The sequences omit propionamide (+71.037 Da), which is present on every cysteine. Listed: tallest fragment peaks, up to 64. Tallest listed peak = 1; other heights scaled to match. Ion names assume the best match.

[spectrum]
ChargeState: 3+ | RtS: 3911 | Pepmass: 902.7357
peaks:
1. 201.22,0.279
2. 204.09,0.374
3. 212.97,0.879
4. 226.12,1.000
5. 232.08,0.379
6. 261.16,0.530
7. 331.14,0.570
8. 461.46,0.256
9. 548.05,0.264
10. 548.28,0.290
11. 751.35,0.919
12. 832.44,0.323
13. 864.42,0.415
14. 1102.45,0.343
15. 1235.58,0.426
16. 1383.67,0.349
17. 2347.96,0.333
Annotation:
y2+	261.16
y4+	548.28
y7+	832.44
y10+	1235.58
b2+	232.08
b3+	331.14
Ranked matches: {"GCVYPTCDETLFTCQNGLCINK": "very likely, 90%"}
Modified residues: only the fixed ones
Chemical formula: C114H180N30O38S4
Calculated mass: 2705.1958 Da
Mass error: -3.9 ppm
Cleavages seen: 6 of 21
Protein match: Low-density lipoprotein receptor-related protein 2 (LRP2, F1N6H1)
Location: 3022-3043
Taxon: Bos taurus
Order not shown by the fragments: G1-C2, Y4-F12, T13-Q15, N16-L18, C19-I20, N21-K22

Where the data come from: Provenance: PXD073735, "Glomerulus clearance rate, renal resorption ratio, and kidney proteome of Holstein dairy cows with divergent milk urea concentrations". Sample organism: Bos taurus. Experimental condition: strain: German Holstein; material: kidney cortex and medulla; medium: total mixed ration, 15% crude protein. Proteins were subjected to digestion with trypsin. Acquisition instrument: Q Exactive HF.